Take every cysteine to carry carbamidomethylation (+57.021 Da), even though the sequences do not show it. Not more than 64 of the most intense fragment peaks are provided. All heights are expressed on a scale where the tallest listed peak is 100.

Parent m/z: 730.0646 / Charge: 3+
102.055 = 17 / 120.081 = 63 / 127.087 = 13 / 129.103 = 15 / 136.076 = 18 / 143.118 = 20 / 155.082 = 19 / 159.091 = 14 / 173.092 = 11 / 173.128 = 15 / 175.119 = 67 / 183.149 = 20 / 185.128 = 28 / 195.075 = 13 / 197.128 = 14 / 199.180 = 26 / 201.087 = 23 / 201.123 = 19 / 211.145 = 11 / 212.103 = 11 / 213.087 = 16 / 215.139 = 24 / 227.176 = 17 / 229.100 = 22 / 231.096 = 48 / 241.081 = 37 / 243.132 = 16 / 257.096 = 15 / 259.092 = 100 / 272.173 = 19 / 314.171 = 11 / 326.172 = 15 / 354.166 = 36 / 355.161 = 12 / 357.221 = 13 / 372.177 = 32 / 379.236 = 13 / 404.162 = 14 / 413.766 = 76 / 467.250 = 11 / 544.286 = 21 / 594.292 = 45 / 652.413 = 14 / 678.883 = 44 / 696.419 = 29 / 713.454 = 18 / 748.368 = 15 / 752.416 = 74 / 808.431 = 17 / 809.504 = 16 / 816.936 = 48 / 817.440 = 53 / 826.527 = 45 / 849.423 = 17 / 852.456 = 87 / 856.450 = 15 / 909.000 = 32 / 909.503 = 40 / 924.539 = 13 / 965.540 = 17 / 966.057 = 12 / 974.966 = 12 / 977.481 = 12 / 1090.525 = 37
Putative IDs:
#1 EELLAEFGSGTLDLPALTRR: 0.90
Chemical formula: C96H158N26O32 | Monoisotopic mass: 2187.1535 Da | Mass error: +8.4 ppm | Cleavages seen: 9 of 19 | From protein: Epiplakin (EPPK1, P58107)
Ion assignments: y1 175.119; y6^2 357.221; y7 826.527; y7^2 413.766; y13^2 678.883; y14^2 752.416; y15^2 816.936; y16^2 852.456; y17^2 909.000; y18^2 965.540; b2 259.092; b3 372.177; y6-NH3 696.419; y7-NH3 809.504; y15-NH3^2 808.431; b2-H2O 241.081; b3-H2O 354.166; b4-H2O 467.250; a1 102.055; a2 231.096; int(AE-CO) 173.092; int(LP-CO) 183.149; int(LA) 185.128; int(TL-H2O) 197.128; int(LL-CO) 199.180; int(AE) 201.087; int(LP) 211.145; int(TL) 215.139; int(LL) 227.176; int(EL) 243.132; int(LAE) 314.171; int(DLP) 326.172; imm. F 120.081; y15^2+i 817.440; y17^2+i 909.503

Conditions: Sample species: Homo sapiens. Sample conditions: material: breast tumour tissue (FFPE) spiked with super-SILAC mix. Digested with trypsin. MS/MS fragmentation: HCD.